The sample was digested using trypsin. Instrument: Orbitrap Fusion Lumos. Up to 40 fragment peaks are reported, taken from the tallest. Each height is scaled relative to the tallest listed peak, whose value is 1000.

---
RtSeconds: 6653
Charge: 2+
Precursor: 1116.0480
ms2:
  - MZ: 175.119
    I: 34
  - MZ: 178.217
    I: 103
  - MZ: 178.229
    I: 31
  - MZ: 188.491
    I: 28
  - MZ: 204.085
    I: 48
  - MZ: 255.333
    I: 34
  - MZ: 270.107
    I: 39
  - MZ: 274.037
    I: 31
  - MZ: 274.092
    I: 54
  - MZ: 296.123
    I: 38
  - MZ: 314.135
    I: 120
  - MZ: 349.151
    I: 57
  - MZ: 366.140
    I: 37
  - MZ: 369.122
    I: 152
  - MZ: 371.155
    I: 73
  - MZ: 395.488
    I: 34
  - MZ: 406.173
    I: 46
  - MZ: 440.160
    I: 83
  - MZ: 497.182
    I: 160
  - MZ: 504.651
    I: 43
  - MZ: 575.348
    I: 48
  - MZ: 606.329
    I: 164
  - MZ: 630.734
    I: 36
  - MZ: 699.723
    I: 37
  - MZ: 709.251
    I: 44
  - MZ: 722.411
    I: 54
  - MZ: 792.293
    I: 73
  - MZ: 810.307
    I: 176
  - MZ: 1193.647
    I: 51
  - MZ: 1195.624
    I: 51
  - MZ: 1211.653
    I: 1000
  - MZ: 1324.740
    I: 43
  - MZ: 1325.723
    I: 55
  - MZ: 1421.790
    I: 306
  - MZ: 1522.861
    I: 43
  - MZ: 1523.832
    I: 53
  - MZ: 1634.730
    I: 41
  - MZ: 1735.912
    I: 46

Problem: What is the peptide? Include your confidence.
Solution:
1) [-17.0265]-QPC[+57.0215]AGPDTPIPPASHFSLSLR - confident, 99%

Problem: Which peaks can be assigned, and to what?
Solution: y1 at 175.119 | y5 at 575.348 | y6 at 722.411 | y11 at 1211.653 | y11²⁺ at 606.329 | y12 at 1324.740 | y13 at 1421.790 | b3 at 369.122 | b4 at 440.160 | b5 at 497.182 | b7 at 709.251 | b8 at 810.307 | y11-H2O at 1193.647 | b8-H2O at 792.293 | internal GPD at 270.107 | internal PDT-H2O at 296.123 | internal PDT at 314.135 | internal GPDT at 371.155

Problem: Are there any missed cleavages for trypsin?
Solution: Zero.

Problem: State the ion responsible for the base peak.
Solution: The ion y11 gives the peak at m/z 1211.653; it corresponds to the last 11 residues (PPASHFSLSLR), charge 1+.

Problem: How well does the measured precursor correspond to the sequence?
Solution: Theoretical m/z 1116.0493; mass error -1.2 ppm.